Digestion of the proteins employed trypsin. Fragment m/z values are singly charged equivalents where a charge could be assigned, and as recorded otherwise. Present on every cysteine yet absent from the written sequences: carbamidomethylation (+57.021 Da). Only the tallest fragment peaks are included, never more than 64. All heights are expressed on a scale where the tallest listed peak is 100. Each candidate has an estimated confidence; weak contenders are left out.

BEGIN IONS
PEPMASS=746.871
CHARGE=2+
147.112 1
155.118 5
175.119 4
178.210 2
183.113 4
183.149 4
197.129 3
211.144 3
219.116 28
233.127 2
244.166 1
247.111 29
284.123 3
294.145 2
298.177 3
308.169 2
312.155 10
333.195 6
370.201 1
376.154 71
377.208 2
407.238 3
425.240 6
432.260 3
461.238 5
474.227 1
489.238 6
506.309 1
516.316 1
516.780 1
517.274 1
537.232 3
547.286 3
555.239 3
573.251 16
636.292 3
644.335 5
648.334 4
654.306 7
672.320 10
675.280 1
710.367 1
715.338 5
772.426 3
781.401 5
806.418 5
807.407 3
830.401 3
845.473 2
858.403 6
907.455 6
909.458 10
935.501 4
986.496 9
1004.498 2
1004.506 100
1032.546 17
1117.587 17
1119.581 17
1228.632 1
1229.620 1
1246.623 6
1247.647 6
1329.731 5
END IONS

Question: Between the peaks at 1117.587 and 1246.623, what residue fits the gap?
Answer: Subtraction gives 129.036, which matches the residue mass of glutamate (E) (129.043).

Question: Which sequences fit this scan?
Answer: M[Oxidation]VEIPTGTTDVWK (prob. 0.99)

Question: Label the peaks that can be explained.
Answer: y1 = 147.112; b2-CH4SO = 183.113; IP-CO internal = 183.149; IP internal = 211.144; a2 = 219.116; b2 = 247.111; b3-CH4SO = 312.155; y2 = 333.195; b3 = 376.154; b4-CH4SO = 425.240; y3 = 432.260; b4 = 489.238; y4 = 547.286; PTGTTD internal = 573.251; y5 = 648.334; y8 = 907.455; y9-H2O = 986.496; y9 = 1004.506; y10 = 1117.587; y11-H2O = 1228.632; y11-NH3 = 1229.620; y11 = 1246.623

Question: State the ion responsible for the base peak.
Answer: The peak at m/z 1004.506 is y9: the last 9 residues (PTGTTDVWK), charge 1+.

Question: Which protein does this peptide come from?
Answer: WD repeat-containing protein 61 isoform X2 (LOC113503531, A0A7E5WLY9, Trichoplusia ni), residues 109 to 121.

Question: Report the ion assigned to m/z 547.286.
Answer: The peak at m/z 547.286 is y4: the last 4 residues (DVWK), charge 1+.